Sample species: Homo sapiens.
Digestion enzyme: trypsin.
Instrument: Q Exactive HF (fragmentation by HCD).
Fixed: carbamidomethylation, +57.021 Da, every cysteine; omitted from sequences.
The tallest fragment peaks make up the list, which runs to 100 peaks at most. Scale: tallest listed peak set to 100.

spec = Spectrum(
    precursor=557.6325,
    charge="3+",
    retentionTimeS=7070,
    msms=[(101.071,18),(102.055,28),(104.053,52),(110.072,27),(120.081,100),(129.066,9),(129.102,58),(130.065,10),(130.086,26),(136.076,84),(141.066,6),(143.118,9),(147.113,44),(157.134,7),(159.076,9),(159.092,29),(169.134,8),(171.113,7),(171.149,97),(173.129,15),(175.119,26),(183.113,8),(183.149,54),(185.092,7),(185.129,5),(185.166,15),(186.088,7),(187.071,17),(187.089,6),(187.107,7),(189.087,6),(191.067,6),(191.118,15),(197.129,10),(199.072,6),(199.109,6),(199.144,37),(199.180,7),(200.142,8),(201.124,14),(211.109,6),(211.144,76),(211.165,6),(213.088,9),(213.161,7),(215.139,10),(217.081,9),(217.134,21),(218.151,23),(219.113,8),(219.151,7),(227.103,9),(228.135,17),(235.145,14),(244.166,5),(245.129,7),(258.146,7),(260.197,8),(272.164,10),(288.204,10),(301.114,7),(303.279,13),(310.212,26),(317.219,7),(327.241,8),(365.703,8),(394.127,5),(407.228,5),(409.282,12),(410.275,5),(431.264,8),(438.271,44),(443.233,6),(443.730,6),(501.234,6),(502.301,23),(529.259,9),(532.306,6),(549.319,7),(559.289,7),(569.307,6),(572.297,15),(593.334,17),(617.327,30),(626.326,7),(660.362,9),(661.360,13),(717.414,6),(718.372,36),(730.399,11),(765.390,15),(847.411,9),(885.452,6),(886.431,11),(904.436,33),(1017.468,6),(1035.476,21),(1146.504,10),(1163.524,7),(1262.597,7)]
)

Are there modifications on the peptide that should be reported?
No.

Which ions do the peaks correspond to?
101.071 = Imm-Q, 102.055 = Imm-E, 104.053 = Imm-M, 129.102 = y1-H2O, 130.086 = y1-NH3, 147.113 = y1, 171.149 = a2, 199.144 = b2, 201.124 = y2-NH3, 218.151 = y2, 301.114 = int(DAN), 310.212 = int(VPL), 317.219 = y3, 409.282 = b4, 431.264 = y4, 438.271 = int(PLVQ), 502.301 = y5, 569.307 = int(PLVQM), 617.327 = y6, 718.372 = y7, 847.411 = y8, 886.431 = y9-H2O, 904.436 = y9, 1017.468 = y10-H2O, 1035.476 = y10, 1146.504 = y11-NH3, 1163.524 = y11, 1262.597 = y12

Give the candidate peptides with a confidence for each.
VVPLVQMGETDANVAK
Probability correct: 0.99

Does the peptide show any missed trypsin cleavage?
None present.